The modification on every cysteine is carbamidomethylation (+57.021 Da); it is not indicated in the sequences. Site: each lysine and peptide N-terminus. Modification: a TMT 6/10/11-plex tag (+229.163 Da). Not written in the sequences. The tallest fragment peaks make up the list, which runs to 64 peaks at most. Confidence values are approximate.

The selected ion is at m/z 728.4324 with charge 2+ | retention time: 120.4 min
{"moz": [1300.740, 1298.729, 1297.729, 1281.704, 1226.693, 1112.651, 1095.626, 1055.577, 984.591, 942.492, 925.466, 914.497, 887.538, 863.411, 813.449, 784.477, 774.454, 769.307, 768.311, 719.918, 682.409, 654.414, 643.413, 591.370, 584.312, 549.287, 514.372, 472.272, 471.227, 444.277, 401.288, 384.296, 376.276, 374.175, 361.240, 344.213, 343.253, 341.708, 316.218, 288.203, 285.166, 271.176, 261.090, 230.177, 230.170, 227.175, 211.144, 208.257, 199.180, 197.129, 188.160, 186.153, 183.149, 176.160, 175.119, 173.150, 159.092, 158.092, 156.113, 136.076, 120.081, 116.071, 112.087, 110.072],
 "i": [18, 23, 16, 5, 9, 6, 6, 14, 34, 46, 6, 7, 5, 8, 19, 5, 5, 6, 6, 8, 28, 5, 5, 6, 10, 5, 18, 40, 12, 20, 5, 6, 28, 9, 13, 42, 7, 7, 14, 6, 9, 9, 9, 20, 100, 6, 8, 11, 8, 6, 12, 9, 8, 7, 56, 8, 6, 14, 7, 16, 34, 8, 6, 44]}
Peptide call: NQPLMELLLR
Conf.: 0.99
Molecular formula: C62[13C]4H115N16[15N]O17S; Theoretical neutral mass: 1454.8482 Da; Precursor error: +1.4 ppm; Bond coverage: 9 of 9; Source protein: NF-kappa-B inhibitor epsilon (NFKBIE, O00221); Protein's organism: Homo sapiens; Residues the ladder does not order: none
Assignments:
175.12 → y1
288.20 → y2
401.29 → y3
514.37 → y4
643.41 → y5
774.45 → y6
887.54 → y7
444.28 → y7²⁺
984.59 → y8
1112.65 → y9
344.21 → b1
472.27 → b2
682.41 → b4
813.45 → b5
942.49 → b6
1055.58 → b7
158.09 → y1-NH3
271.18 → y2-NH3
1095.63 → y9-NH3
925.47 → b6-NH3
316.22 → a1
654.41 → a4
914.50 → a6
719.92 → precursor-NH3²⁺
183.15 → int. PL-CO
199.18 → int. LL-CO
211.14 → int. PL
227.18 → int. LL
261.09 → int. ME
374.18 → int. LME
471.23 → int. PLME
584.31 → int. PLMEL
112.09 → Imm-R-NH3
230.17 → cleaved tag

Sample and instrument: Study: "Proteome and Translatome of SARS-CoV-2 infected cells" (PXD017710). This sample is of Homo sapiens origin. Sample conditions: run type: fraction series; material: cells; fraction: 7. Peptides were generated by digestion with trypsin. For these measurements the instrument was Q Exactive HF and fragmentation was done by HCD.